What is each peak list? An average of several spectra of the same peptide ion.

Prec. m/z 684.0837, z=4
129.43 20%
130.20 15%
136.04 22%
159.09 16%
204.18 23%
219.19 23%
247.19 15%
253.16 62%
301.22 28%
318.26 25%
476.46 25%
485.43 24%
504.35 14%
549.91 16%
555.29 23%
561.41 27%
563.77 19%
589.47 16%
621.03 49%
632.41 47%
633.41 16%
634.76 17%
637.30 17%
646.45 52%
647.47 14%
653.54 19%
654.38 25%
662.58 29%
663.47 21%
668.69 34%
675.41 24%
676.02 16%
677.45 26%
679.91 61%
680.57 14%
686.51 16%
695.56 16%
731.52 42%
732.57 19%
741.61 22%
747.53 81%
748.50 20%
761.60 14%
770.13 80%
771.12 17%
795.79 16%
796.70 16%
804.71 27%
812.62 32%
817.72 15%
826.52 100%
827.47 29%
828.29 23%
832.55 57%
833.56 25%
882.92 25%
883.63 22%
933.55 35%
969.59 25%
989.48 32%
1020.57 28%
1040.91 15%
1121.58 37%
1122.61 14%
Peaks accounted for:
ion	m/z
y2	204.18
y3	318.26
y4	504.35
y5	561.41
y6	632.41
y7	731.52
y8	832.55
y9	969.59
y9^2	485.43
y14^2	747.53
y15^2	804.71
y18^3	675.41
y19^2	1040.91
b2	253.16
b5	555.29
b6	654.38
b9	989.48
b10^2	563.77
b11^2	621.03
b12^2	677.45
b13^2	741.61
b14^2	770.13
b16^2	882.92
y3-NH3	301.22
b6-NH3	637.30
b18^3 or b12-H2O^2	668.69
b15^2 or b8	826.52
parent-H2O^4	679.91
Imm-Y	136.04
Imm-W	159.09
y6 isotope	633.41
y7 isotope	732.57
y8 isotope	833.56
Peptide candidates:
#1 HDSTNVGDYHNLQGILHTVAGWNGK	0.99
Formula: C119H177N37O38

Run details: Sample origin: Zea mays. Fragmented by HCD. Expect fragment mass errors of up to 0.5 m/z.